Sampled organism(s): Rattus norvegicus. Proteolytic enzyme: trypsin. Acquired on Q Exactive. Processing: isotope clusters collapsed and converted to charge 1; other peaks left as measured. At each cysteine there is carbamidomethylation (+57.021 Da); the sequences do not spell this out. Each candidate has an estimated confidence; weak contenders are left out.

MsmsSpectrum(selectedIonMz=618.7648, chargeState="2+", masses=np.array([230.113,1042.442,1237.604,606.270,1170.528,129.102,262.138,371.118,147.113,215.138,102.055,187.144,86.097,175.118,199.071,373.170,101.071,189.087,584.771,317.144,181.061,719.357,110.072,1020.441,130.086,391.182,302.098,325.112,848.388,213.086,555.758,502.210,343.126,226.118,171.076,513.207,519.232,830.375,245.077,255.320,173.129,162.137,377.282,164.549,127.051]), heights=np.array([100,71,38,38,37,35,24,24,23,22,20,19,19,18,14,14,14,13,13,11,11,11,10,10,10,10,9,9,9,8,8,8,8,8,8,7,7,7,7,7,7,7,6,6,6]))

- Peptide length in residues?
  Peptide length = 11 residues.

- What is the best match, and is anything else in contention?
  ESGDELSQEDK
Assignment confidence: 0.99
Alternatives: none close

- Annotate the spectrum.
  - 147.113: y1
- 262.138: y2
- 391.182: y3
- 519.232: y4
- 606.270: y5
- 719.357: y6
- 848.388: y7
- 1020.441: y9
- 129.102: y1-H2O
- 130.086: y1-NH3
- 373.170: y3-H2O
- 502.210: y4-NH3
- 830.375: y7-H2O
- 199.071: b2-H2O
- 371.118: b4-H2O
- 102.055: a1
- 189.087: a2
- 302.098: int. GDE
- 86.097: immonium L/I
- 101.071: immonium Q

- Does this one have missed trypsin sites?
  The peptide contains none.

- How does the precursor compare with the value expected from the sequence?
  The expected m/z is 618.7650, making the error -0.2 ppm.

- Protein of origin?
  Dystonin (Dst, A0A8I5ZQD4), residues 3801 to 3811 (shared; other genes: 1).

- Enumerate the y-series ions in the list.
  y1, y2, y3, y4, y5, y6, y7 and y9.